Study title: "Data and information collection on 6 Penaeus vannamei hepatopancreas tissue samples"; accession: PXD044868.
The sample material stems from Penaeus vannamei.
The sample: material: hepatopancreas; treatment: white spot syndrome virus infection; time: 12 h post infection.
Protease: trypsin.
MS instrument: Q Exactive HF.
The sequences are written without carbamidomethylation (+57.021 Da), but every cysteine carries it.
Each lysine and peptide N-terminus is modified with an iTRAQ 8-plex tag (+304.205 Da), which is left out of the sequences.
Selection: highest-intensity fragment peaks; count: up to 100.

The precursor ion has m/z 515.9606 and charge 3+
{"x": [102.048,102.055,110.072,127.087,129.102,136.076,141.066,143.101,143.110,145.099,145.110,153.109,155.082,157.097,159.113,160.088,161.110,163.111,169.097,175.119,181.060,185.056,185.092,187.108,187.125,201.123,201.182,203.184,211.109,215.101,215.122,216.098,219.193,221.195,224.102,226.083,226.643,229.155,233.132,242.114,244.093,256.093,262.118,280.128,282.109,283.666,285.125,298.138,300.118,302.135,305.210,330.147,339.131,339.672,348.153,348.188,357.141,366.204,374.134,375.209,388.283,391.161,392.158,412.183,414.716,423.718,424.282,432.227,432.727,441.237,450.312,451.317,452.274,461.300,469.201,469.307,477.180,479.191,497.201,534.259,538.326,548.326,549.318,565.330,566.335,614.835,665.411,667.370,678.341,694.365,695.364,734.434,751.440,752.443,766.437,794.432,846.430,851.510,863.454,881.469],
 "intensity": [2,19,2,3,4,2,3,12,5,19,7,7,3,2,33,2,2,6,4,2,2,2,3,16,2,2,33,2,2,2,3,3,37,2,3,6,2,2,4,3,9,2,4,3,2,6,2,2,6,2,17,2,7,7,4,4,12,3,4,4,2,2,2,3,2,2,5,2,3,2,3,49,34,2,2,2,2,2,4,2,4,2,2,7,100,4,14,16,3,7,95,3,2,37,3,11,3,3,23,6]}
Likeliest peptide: FNEVSVDK - firm, 99%
Mods: only the fixed ones; Chemical formula: C55[13C]14H112N16[15N]2O21; Error: -3.9 ppm; Cleavages seen: 4 of 7; Residues the ladder does not order: F1-E3, V6-D7
Interpreted peaks:
ion	m/z
y1	451.317
y3	665.411
y4	752.443
y5	851.510
b3	695.364
b4	794.432
b5	881.469
y2-NH3	549.318
y4-H2O	734.434
b3-NH3	678.341
b5-H2O	863.454
a1	424.282
a2	538.326
a3	667.370
a4	766.437
internal VS-CO	159.113
internal VS-H2O	169.097
internal VS	187.108
internal VD	215.101
internal NE-CO	216.098
internal NE-H2O	226.083
internal NE	244.093
internal SVD	302.135
imm. E	102.055
cleaved tag	305.210